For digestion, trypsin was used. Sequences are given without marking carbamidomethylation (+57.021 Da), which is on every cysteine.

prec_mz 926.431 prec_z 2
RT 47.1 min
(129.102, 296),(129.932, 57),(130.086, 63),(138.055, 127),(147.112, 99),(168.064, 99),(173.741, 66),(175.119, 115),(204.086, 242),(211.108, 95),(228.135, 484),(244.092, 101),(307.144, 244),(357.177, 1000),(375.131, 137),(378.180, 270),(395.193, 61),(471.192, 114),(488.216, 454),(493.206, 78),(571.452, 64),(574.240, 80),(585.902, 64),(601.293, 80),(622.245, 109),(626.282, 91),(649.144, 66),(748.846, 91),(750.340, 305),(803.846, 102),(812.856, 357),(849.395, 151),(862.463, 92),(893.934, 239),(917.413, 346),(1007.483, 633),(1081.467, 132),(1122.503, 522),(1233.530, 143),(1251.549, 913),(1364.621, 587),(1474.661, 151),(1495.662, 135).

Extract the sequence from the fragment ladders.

The precursor sits at m/z 926.431 with charge 2+, so the neutral mass is 1850.847 Da.

The y ladder begins at 19.018 (water plus a proton) and is read from the C-terminus:
y1 147.112: +128.094 = K
y2 307.144: +160.032 = C(+57.02)
y3 378.180: +71.036 = A
y4 493.206: +115.026 = D
y5 622.245: +129.039 = E
y6 750.340: +128.095 = K
y(n) 1007.483: +257.143 = a mass that would fit E + K, or R + T
y(n) 1122.503: +115.020 = D
y(n) 1251.549: +129.046 = E
y(n) 1364.621: +113.072 = L/I
y(n) 1495.662: +131.041 = M
From the last y ion to the whole peptide (MH+): 356.19 = an unassigned stretch

b series, N-terminal residue first, counted from a proton (1.007):
b2 228.135: +227.128 = a mass that would fit A + R, or L/I + N, or Q + V
b3 357.177: +129.042 = E
b4 488.216: +131.039 = M
b5 601.293: +113.077 = L/I
b(n) 1474.661: +873.368 = an unassigned stretch
The last b ion falls 359.18 short of MH+ minus water, which corresponds to an unassigned stretch

So far the sequence reads {227.128}EMLED{257.143}KEDACK, with masses in place of the unread parts. I and L are not distinguished.

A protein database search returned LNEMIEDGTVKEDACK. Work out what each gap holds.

227.128 Da is LN, whose residues add up to 227.127.
257.143 Da is GTV, whose residues add up to 257.138.
Its calculated mass is 1850.839 Da, and the precursor gives 1850.847.

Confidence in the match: 99%
Fragment annotation: y1-H2O+ at 129.102, y1-NH3+ at 130.086, y1+ at 147.112, b2-NH3+ at 211.108, b2+ at 228.135, NE internal at 244.092, y2+ at 307.144, b3+ at 357.177, NEM internal at 375.131, y3+ at 378.180, b4-NH3+ at 471.192, b4+ at 488.216, y4+ at 493.206, b5+ at 601.293, y5+ at 622.245, y11++ at 626.282, y6+ at 750.340, y14-H2O++ at 803.846, y14++ at 812.856, p-H2O++ at 917.413, y9+ at 1007.483, y10+ at 1122.503, y11-H2O+ at 1233.530, y11+ at 1251.549, y12+ at 1364.621, b13+ at 1474.661, y13+ at 1495.662